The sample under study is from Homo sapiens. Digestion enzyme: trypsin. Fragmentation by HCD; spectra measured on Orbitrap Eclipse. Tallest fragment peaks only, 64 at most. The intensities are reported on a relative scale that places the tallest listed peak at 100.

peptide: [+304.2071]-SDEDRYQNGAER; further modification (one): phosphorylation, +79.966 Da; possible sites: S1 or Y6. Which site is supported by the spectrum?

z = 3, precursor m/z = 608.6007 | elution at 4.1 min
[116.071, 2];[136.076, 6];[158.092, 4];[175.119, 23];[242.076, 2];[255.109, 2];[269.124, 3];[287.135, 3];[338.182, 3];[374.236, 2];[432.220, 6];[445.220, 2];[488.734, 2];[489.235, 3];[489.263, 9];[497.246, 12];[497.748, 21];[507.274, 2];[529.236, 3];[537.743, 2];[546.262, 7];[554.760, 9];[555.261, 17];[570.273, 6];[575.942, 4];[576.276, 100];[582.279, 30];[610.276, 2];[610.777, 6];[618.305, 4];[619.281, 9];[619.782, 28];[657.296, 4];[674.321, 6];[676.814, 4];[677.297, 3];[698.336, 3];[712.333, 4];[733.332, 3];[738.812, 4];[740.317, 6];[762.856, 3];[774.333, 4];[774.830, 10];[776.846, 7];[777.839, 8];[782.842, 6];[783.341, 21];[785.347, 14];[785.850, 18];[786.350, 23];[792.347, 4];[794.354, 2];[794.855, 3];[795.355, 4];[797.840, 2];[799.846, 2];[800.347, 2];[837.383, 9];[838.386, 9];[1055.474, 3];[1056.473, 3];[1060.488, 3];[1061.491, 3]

Modification site S1, peptide [+304.2071]-S[+79.9663]DEDRYQNGAER. y8++ at 497.246, y9++ at 554.760 and y10++ at 619.281 can be matched with the modification on S1, but not with it on Y6.

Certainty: near certain
Peaks accounted for:
mz,ion
136.08,Imm-Y
158.09,y1-NH3
175.12,y1
287.14,y2-NH3
432.22,y4
445.22,b5-H3PO4++
488.73,y8-NH3++
489.26,b2-H3PO4
497.25,y8++
529.24,y5-NH3
546.26,y5
554.76,y9++
575.94,prec-H3PO4+++
610.28,y10-H2O++
618.31,b3-H3PO4
619.28,y10++
657.30,y6-NH3
674.32,y6
733.33,b4-H3PO4
837.38,y7
838.39,y7 13C